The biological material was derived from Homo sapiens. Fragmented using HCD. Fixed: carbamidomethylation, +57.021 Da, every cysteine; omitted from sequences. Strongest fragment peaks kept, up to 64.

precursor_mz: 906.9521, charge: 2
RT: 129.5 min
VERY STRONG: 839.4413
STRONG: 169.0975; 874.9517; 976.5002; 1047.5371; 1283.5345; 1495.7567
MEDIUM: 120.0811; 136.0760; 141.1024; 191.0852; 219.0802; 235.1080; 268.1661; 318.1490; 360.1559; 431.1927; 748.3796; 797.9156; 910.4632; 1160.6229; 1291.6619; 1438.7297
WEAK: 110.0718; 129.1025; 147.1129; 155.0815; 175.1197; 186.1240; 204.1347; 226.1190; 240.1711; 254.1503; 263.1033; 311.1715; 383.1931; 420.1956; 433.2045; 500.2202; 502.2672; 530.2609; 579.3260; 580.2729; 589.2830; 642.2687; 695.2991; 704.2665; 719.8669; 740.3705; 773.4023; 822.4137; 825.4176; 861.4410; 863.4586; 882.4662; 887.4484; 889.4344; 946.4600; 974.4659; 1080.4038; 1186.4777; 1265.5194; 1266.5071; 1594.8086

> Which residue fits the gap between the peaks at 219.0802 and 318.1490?
The spacing comes out at 99.0688. That corresponds to valine (V), residue mass 99.0684.

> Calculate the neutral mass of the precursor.
1811.890 Da, from (m/z − 1.00728) × 2.

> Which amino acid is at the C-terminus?
The residue is valine (V).

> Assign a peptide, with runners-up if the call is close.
{"M(ox)AVGFMLAHPYGFTRV": "firm, 99%"}

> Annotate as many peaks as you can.
579.33  y(5)
839.44  y(7)
976.50  y(8)
1047.54  y(9)
1160.62  y(10)
1291.66  y(11)
1438.73  y(12)
719.87  y(12)^2+
1495.76  y(13)
748.38  y(13)^2+
1594.81  y(14)
797.92  y(14)^2+
219.08  b(2)
318.15  b(3)
974.47  b(9)
822.41  y(7)-17
155.08  b(2)-64
254.15  b(3)-64
311.17  b(4)-64
589.28  b(6)-64
773.40  b(8)-64
910.46  b(9)-64
191.09  a(2)
946.46  a(9)
874.95  precursor-64^2+
110.07  immonium H
120.08  immonium F
136.08  immonium Y

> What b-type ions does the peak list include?
b2, b3 and b9.

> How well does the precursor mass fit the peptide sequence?
Taking 906.9498 as the calculated m/z, the error equals +2.5 ppm.